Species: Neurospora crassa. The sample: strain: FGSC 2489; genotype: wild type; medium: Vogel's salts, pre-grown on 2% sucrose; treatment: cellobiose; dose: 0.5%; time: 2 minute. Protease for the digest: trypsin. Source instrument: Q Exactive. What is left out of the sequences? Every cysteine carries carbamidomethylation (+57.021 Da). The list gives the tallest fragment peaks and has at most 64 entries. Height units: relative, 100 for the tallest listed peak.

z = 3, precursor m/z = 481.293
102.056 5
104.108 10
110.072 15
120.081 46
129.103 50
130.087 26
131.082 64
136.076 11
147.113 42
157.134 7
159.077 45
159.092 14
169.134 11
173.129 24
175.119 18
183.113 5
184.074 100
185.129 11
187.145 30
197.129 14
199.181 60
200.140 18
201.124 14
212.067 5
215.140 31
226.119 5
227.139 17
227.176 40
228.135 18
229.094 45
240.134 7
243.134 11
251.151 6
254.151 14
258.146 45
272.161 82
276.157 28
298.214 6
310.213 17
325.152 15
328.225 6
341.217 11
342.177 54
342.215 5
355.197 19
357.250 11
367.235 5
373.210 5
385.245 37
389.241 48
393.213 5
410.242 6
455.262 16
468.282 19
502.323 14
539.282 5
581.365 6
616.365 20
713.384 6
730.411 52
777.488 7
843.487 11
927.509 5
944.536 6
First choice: SAILLTLNNLLEK (high)
Backbone bonds with an ion: 11 of 12; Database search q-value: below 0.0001; Source protein: eIF-2-alpha kinase activator GCN1 (NCU05803, Q7S5P0); Location: 2317-2329; Species: Neurospora crassa; Residues whose order the peaks leave open: S1-A2
Fragment matches: y1 at 147.113, y2 at 276.157, y3 at 389.241, y4 at 502.323, y5 at 616.365, y6 at 730.411, y7 at 843.487, y8 at 944.536, b2 at 159.077, b3 at 272.161, b4 at 385.245, y1-H2O at 129.103, y1-NH3 at 130.087, y2-H2O at 258.146, y6-NH3 at 713.384, y8-NH3 at 927.509, b3-H2O at 254.151, b4-H2O at 367.235, b6-H2O at 581.365, a2 at 131.082, a4 at 357.250, internal-AIL at 298.214, internal-LLT-H2O at 310.213, internal-LLT at 328.225, internal-NLL at 341.217, internal-LNN at 342.177, internal-LNNL at 455.262, immonium E at 102.056